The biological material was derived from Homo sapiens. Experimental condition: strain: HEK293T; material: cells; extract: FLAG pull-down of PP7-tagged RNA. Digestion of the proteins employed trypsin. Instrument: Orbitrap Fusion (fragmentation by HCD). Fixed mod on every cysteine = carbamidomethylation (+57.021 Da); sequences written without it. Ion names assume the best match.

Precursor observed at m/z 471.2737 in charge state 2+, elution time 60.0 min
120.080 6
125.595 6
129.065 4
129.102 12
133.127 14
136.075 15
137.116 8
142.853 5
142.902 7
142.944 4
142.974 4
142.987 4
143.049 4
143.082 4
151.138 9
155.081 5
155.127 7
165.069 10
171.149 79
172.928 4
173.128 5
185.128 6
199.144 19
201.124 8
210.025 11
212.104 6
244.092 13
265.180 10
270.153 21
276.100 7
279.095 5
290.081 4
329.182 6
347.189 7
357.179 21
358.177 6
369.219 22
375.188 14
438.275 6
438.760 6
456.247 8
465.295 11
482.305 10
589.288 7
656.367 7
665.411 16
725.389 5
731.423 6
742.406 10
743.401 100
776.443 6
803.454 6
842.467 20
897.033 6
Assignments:
- 137.116: y1-H2O
- 155.127: y1
- 171.149: a2
- 173.128: internal-SI-CO
- 199.144: b2
- 201.124: internal-SI
- 270.153: y2
- 369.219: y3
- 375.188: internal-SSSI
- 482.305: y4
- 656.367: y6
- 725.389: y7-H2O
- 743.401: y7
- 842.467: y8
Best match: VVSSSIVDK(+8.01) (confident, 99%)
Formula: C34[13C]6H72N8[15N]2O15
Monoisotopic mass: 940.5321 Da
Bond coverage: 7 of 8
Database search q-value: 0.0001
From protein: 26S proteasome regulatory subunit 10B (PSMC6, P62333)
Protein positions: 198-206